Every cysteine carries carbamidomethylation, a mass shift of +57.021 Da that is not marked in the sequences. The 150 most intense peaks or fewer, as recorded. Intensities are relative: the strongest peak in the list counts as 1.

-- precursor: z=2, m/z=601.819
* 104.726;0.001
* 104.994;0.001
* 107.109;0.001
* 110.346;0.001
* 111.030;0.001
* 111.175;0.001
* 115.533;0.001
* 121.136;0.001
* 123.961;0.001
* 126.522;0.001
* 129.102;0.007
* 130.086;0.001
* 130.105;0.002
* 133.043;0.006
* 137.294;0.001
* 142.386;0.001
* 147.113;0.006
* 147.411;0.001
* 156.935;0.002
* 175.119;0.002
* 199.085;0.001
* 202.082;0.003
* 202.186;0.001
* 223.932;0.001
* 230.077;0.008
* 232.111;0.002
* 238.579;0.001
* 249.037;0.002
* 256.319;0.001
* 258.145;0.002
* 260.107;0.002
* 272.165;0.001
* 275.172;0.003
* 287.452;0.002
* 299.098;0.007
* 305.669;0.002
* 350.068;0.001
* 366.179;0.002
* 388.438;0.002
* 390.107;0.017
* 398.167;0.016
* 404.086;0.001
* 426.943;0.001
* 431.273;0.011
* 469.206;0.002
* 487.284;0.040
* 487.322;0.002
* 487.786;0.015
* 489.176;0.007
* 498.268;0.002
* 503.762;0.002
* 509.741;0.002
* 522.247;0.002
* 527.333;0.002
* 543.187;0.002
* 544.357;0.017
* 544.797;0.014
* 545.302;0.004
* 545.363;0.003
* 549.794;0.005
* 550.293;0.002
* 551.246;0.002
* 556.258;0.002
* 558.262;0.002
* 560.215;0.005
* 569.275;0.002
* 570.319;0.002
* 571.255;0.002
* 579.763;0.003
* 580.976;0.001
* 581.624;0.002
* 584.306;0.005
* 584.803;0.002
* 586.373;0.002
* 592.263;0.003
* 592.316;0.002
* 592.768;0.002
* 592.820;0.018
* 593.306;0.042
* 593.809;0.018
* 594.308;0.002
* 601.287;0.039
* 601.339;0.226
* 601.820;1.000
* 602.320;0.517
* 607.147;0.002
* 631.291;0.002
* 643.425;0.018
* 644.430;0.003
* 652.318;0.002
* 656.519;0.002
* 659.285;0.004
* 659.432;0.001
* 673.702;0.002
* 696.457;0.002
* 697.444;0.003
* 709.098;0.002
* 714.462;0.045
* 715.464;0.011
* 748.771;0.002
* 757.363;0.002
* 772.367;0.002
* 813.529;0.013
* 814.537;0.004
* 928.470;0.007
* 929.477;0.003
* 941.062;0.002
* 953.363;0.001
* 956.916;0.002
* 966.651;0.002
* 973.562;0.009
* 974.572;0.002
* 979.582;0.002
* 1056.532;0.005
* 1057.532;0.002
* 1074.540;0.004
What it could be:
- NDCVAVLRQK (confident)
Chemical formula: C49H87N17O16S
Calculated monoisotopic mass: 1201.6237 Da
Intensity explained: 83%
Bond coverage: 9 of 9
Observed mass: 1201.623 Da
Peak assignments:
m/z 129.102: y1-H2O
m/z 130.086: y1-NH3
m/z 130.105: y1-H2O isotope
m/z 133.043: Imm-C(cam)
m/z 147.113: y1
m/z 202.082: a2
m/z 230.077: b2
m/z 232.111: internal CV-CO
m/z 258.145: y2-NH3
m/z 260.107: internal CV
m/z 275.172: y2
m/z 390.107: b3
m/z 431.273: y3
m/z 487.284: y8++
m/z 487.786: y8++ isotope
m/z 489.176: b4
m/z 527.333: y4-NH3
m/z 543.187: b5-NH3
m/z 544.357: y4
m/z 544.797: y9++
m/z 545.302: y9++ isotope
m/z 545.363: y4 isotope
m/z 560.215: b5
m/z 592.820: precursor-H2O++
m/z 593.306: precursor-NH3++
m/z 593.809: precursor-NH3++ isotope
m/z 594.308: precursor-NH3++ 2nd isotope
m/z 601.820: precursor++
m/z 602.320: precursor++ isotope
m/z 631.291: a6
m/z 643.425: y5
m/z 644.430: y5 isotope
m/z 659.285: b6
m/z 714.462: y6
m/z 715.464: y6 isotope
m/z 772.367: b7
m/z 813.529: y7
m/z 814.537: y7 isotope
m/z 928.470: b8
m/z 929.477: b8 isotope
m/z 973.562: y8
m/z 974.572: y8 isotope
m/z 1056.532: b9
m/z 1057.532: b9 isotope

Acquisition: The sample: run type: standard. The technique used to fragment the peptides was HCD. Origin: chemical peptide synthesis.